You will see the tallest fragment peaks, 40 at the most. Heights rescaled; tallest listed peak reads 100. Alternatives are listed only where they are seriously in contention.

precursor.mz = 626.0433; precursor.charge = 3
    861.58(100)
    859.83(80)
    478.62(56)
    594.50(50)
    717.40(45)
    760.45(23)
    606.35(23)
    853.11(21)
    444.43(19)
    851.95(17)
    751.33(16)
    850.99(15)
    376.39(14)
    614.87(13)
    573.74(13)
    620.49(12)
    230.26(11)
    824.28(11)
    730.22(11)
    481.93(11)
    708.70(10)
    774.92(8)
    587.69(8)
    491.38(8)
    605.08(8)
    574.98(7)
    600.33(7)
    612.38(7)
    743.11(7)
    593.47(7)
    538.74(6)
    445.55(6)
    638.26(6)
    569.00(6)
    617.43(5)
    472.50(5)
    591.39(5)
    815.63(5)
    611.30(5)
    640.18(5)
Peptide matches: {"(+229.16)-VDK(+229.16)WWGNRK(+229.16)": "99%"}
PTMs: a TMT 6/10/11-plex tag on the N-terminus, a TMT 6/10/11-plex tag on K3 and a TMT 6/10/11-plex tag on K9
Calculated mass: 1875.1088 Da
Cleavages seen: 4 of 8
Protein's organism: Homo sapiens
Order not shown by the fragments: K3-W5, G6-R8
Fragment assignments:
y_1 376.39
y_7²⁺ 717.40
y_7³⁺ 478.62
y_8²⁺ 774.92
b_2 444.43
b_5²⁺ 587.69
b_8²⁺ 751.33

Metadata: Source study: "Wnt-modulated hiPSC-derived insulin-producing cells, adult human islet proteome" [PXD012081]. The analysed material came from Homo sapiens. Cleaved with trypsin. For these measurements the instrument was Orbitrap Fusion and fragmentation was done by CID. Low-resolution MS/MS; allow 0.5 m/z on fragment masses.